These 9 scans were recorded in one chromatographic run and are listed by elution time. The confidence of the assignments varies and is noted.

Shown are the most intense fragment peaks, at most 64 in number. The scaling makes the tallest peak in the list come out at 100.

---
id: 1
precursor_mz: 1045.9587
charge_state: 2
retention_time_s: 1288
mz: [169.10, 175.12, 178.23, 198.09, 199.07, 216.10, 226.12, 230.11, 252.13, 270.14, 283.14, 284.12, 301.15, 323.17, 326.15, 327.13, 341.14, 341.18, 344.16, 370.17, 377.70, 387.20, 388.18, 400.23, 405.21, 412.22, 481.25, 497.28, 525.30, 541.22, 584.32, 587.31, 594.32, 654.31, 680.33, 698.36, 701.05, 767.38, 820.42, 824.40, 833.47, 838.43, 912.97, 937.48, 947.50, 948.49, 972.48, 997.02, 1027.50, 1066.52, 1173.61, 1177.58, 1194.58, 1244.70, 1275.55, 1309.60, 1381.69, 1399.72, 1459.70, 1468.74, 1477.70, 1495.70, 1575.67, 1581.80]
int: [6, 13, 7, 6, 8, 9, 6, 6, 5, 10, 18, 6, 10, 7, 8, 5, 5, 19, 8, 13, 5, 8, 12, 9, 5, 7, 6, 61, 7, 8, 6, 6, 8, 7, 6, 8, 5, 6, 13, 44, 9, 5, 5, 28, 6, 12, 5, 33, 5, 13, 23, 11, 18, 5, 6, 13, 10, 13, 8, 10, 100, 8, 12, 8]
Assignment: ATQSQPADQELGS[+79.9663]NSPPQR (prob. 0.95)
Molecular formula: C81H132N27O36P; Theoretical neutral mass: 2089.9066 Da; Bond coverage: 7 of 18
Explained peaks: 1477.70: y14-H3PO4; 497.28: y4; 824.40: y8-H3PO4; 937.48: y9-H3PO4; 1194.58: y11-H3PO4; 283.14: b3-H2O; 1309.60: y12-H3PO4; 370.17: b4-H2O; 175.12: y1; 1575.67: y14; 388.18: b4; 301.15: b3; 216.10: QS internal; 400.23: y3; 344.16: QSQ internal; 326.15: QSQ-H2O internal; 541.22: PADQE internal; 698.36: y6; 323.17: PPQ internal; 654.31: PADQEL internal; 230.11: TQ internal; 169.10: PA internal; 284.12: b3-NH3; 198.09: QS-H2O internal; 226.12: QP internal; 767.38: y7-H3PO4

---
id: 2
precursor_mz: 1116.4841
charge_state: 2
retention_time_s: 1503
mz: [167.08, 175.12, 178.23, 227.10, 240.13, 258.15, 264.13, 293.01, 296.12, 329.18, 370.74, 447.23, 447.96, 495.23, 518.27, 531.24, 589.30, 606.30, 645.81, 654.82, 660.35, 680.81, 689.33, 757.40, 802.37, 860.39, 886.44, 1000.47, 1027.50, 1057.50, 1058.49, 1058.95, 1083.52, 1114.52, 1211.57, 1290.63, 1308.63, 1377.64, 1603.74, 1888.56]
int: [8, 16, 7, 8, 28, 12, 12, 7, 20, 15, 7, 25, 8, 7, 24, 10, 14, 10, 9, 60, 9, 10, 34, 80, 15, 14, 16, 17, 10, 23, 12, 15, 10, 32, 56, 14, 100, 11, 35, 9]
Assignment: ASVASDPES[+79.9663]PPGGNEPAAASGQR (prob. 0.99)
Molecular formula: C87H139N28O39P; Theoretical neutral mass: 2230.9492 Da; Bond coverage: 15 of 22
Explained peaks: 1308.63: y14; 757.40: y8; 654.82: y14^2; 1211.57: y13; 1603.74: y17-H3PO4; 689.33: y15-H3PO4^2; 1114.52: y12; 240.13: b3-H2O; 447.23: y4; 518.27: y5; 1057.50: y11; 1000.47: y10; 175.12: y1; 886.44: y9; 802.37: y17-H3PO4^2; 329.18: b4; 1290.63: y14-H2O; 589.30: y6; 258.15: b3; 1377.64: y15-H3PO4; 531.24: b6; 606.30: y13^2; 660.35: y7; 645.81: y14-H2O^2; 227.10: PE internal

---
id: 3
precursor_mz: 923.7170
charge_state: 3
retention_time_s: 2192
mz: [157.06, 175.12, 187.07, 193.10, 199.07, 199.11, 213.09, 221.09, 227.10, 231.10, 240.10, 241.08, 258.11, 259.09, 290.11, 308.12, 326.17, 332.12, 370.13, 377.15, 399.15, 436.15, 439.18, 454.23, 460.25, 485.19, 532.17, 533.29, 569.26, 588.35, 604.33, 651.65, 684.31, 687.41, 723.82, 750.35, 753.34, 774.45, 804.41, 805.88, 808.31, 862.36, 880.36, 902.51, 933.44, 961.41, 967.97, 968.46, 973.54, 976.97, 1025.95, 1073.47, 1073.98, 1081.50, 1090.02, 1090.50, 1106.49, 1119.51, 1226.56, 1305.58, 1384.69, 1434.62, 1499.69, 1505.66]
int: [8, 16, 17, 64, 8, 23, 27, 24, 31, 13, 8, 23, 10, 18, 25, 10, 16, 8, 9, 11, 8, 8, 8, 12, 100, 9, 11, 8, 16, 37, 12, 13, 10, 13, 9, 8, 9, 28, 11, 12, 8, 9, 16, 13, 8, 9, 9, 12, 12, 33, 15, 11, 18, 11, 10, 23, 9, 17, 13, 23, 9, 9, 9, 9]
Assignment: GYSSPEPDIQDS[+79.9663]S[+79.9663]GSEAQSVKPSTR (prob. 0.30) or GYSSPEPDIQDS[+79.9663]SGS[+79.9663]EAQSVKPSTR (prob. 0.25) or GYSSPEPDIQDSS[+79.9663]GS[+79.9663]EAQSVKPSTR (prob. 0.25)
Localization is not certain.
Explained peaks, assuming the first: 460.25: y4; 193.10: a2; 588.35: y5; 774.45: y7; 290.11: b3-H2O; 221.09: b2; 175.12: y1; 326.17: PDI internal; 569.26: PDIQD internal; 1025.95: y19-H3PO4^2; 902.51: y8; 687.41: y6; 454.23: PDIQ internal; 973.54: y9; 377.15: b4-H2O; 308.12: b3; 439.18: PEPD internal

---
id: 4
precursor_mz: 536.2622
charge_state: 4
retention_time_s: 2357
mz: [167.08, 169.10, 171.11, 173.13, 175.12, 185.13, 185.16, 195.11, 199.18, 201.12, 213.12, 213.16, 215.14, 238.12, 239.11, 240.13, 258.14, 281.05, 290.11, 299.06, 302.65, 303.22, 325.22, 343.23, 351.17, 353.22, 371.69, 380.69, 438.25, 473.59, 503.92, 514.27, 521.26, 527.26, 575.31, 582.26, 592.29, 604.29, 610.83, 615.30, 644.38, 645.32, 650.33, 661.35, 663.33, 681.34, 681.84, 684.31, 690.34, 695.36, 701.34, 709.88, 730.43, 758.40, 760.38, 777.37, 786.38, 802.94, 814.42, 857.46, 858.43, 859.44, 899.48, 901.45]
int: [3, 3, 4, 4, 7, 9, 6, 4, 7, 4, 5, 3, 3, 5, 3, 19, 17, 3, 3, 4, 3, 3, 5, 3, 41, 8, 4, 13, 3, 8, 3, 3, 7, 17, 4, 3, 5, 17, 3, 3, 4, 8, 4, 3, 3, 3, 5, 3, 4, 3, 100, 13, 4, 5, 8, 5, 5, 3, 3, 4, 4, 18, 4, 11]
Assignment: TTS[+79.9663]PASVPTAHLIHQTTGSR (prob. 0.55) or TTSPAS[+79.9663]VPTAHLIHQTTGSR (prob. 0.10) or T[+79.9663]TSPASVPTAHLIHQTTGSR (prob. 0.10) or TT[+79.9663]SPASVPTAHLIHQTTGSR (prob. 0.10)
Localization is not certain.
Explained peaks, assuming the first: 709.88: y13^2; 473.59: y13^3; 175.12: y1; 521.26: y5; 786.38: y7; 575.31: y10^2; 899.48: y8; 802.94: y15^2; 661.35: y12^2; 610.83: y11^2
Looks chimeric with: VITIMQNPR [z=2] - 213.16: b2; 514.27: y4; 645.32: y5; 758.40: y6; 859.44: y7

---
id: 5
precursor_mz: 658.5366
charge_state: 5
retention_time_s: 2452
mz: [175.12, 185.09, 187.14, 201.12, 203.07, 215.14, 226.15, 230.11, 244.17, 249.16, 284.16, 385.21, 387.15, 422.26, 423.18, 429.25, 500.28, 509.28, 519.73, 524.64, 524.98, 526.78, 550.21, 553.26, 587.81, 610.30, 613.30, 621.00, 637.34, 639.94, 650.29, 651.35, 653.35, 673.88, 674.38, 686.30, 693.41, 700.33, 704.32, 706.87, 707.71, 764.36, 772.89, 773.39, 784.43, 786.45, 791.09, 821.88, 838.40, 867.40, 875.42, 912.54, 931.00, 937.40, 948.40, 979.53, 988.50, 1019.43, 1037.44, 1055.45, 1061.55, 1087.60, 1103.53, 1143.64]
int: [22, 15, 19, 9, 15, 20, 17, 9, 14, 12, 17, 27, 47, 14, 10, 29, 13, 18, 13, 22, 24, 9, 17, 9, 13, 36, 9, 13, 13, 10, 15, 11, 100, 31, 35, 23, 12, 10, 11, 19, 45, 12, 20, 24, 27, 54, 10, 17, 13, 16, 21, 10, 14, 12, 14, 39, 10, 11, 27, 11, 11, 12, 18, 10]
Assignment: VRS[+79.9663]PPSYSTLYPSSDPKPSHLKGQVAPANK (prob. 0.85)
Molecular formula: C143H227N40O47P; Theoretical neutral mass: 3287.6340 Da; Bond coverage: 11 of 29
Explained peaks: 653.35: y19^3; 786.45: y15^2; 387.15: PSSD internal; 707.71: y20^3; 979.53: y19^2; 674.38: y13^2 isotope; 673.88: y13^2; 429.25: y4; 385.21: b7-H3PO4^2; 1037.44: b9-H2O; 784.43: y8; 524.98: y15^3 isotope; 686.30: b6-H2O; 524.64: y15^3; 215.14: TL internal; 187.14: TL-CO internal; 226.15: PK internal; 185.09: PS internal; 203.07: SD internal; 422.26: b4-H3PO4; 931.00: y18^2; 621.00: y18^3; 500.28: y5; 1055.45: b9; 704.32: b6; 423.18: b3

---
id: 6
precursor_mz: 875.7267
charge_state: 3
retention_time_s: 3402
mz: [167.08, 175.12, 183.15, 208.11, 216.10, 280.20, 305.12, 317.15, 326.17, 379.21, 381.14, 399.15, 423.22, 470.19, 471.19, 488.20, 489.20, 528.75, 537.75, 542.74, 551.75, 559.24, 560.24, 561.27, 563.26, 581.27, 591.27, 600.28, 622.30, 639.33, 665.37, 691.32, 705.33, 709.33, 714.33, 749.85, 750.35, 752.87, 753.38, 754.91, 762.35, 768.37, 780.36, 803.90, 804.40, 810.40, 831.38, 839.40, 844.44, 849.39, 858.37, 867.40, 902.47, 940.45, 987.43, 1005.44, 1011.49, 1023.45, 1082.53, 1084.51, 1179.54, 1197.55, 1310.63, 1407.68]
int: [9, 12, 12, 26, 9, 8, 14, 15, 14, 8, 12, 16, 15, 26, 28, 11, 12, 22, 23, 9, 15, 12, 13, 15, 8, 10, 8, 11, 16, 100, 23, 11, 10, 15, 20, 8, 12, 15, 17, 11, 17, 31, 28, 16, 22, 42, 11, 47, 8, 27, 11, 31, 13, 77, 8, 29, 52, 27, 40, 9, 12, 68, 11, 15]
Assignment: ETAAAHQASSS[+79.9663]PPIDAATAEPYGFR (prob. 0.75) or ETAAAHQASS[+79.9663]SPPIDAATAEPYGFR (prob. 0.25)
Localization is not certain.
Explained peaks, assuming the first: 639.33: y5; 940.45: y8; 1197.55: y11; 1011.49: y9; 839.40: y7; 1082.53: y10; 867.40: b9; 768.37: y6; 780.36: b8; 849.39: b9-H2O; 1023.45: b11-H3PO4; 753.38: y14^2 isotope; 762.35: b8-H2O; 622.30: y5-NH3; 752.87: y14^2; 423.22: PPID internal; 709.33: b7; 1407.68: y13; 326.17: PID internal; 175.12: y1; 1179.54: y11-H2O; 750.35: y6-H2O; 691.32: b7-H2O; 1310.63: y12; 581.27: b6; 379.21: y3; 563.26: b6-H2O

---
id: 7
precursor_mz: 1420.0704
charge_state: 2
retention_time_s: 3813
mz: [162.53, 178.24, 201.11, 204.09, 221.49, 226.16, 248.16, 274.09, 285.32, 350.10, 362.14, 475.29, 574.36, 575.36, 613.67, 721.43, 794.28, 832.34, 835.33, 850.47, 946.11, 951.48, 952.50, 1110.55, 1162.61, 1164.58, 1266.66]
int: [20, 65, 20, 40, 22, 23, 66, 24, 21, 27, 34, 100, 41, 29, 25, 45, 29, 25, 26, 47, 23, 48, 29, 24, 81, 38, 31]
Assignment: DVM[+15.9949]SDETNNEETES[+79.9663]PSQEFVNITK (prob. 0.75) or DVM[+15.9949]SDETNNEET[+79.9663]ESPSQEFVNITK (prob. 0.10)
Localization is not certain.
Explained peaks, assuming the first: 475.29: y4; 1162.61: y10; 248.16: y2; 850.47: y7; 721.43: y6; 574.36: y5; 362.14: b3; 794.28: b7; 350.10: M[+15.9949]SD internal

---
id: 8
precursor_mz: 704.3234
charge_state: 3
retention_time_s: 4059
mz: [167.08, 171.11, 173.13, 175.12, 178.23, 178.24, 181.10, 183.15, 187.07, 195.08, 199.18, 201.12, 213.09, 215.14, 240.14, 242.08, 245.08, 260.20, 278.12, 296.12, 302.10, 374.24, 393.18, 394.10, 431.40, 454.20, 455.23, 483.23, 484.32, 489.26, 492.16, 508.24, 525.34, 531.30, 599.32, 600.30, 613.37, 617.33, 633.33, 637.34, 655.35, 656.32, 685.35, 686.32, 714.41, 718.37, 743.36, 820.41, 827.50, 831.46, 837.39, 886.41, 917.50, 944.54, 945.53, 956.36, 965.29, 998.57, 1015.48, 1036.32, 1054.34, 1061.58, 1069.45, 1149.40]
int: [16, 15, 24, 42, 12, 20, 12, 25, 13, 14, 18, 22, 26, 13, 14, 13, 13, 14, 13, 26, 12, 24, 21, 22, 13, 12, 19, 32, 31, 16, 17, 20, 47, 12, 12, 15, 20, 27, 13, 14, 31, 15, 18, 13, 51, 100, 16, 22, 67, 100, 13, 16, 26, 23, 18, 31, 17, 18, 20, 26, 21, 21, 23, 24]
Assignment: S[+79.9663]PSQGDEDSALILTQDNLK (prob. 0.95)
Molecular formula: C84H140N23O38P; Theoretical neutral mass: 2109.9467 Da; Bond coverage: 7 of 18
Explained peaks: 831.46: y7; 718.37: y6; 956.36: b10-H3PO4; 617.33: y5; 1036.32: b10-H2O; 374.24: y3; 1149.40: b11-H2O; 944.54: y8; 1069.45: b11-H3PO4; 1054.34: b10; 965.29: b9-H2O; 167.08: b2-H3PO4; 600.30: y5-NH3; 260.20: y2; 599.32: y5-H2O

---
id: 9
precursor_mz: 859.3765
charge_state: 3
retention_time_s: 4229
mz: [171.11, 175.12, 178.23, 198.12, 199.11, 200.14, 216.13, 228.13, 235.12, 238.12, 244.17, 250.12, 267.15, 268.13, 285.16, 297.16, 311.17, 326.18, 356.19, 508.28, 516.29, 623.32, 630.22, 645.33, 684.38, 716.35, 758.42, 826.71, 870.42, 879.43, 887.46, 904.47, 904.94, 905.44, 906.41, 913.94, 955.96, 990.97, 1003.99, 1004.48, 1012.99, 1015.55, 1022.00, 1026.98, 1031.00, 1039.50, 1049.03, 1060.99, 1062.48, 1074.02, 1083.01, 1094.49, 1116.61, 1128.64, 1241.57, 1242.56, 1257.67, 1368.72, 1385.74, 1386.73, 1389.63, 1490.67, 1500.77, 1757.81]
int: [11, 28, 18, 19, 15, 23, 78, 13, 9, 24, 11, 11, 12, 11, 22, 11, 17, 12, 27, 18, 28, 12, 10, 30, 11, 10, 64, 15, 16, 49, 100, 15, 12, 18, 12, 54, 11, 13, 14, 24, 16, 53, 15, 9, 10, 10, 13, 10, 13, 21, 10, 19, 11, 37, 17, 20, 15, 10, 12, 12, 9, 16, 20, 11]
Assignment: SKS[+79.9663]APTS[+79.9663]PC[+57.0215]DQELKELENNIR (prob. 0.95)
Molecular formula: C99H168N30O44P2S; Theoretical neutral mass: 2575.1027 Da; Bond coverage: 12 of 20
Explained peaks: 887.46: y7; 216.13: b2; 758.42: y6; 913.94: y15-H3PO4^2; 1015.55: y8; 879.43: y14^2; 1128.64: y9; 645.33: y5; 516.29: y4; 175.12: y1; 356.19: b4-H3PO4; 200.14: NI-CO internal; 285.16: b3-H3PO4; 1500.77: y12; 198.12: b2-H2O; 508.28: y8^2; 1012.99: y17-H3PO4^2; 199.11: b2-NH3; 826.71: parent-H3PO4^3; 1257.67: y10; 228.13: NI internal; 1385.74: y11; 684.38: y11-H2O^2; 1368.72: y11-NH3; 630.22: PC[+57.0215]DQE internal

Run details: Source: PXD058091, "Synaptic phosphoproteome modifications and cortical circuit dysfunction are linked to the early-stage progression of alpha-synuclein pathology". This sample is of Mus musculus origin. The sample: strain: C57; material: sensorimotor cortex homogenate; treatment: alpha-synuclein preformed fibrils; time: 3 months post-injection; extract: phosphopeptide enrichment (PolyMAC). Proteolytic enzyme: trypsin. The measurements used Orbitrap Fusion Lumos as the mass spectrometer and HCD for fragmentation.